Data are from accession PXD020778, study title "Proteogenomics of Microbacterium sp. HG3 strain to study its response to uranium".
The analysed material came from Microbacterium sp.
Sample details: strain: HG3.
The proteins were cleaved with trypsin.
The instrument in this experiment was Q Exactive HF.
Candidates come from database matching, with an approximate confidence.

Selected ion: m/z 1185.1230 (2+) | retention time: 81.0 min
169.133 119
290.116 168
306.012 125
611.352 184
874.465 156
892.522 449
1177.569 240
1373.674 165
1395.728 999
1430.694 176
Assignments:
m/z 611.35: y5
m/z 892.52: y8
m/z 1395.73: y12
What it could be:
  TSQTLTTQLPYQDPALPIPER - 0.60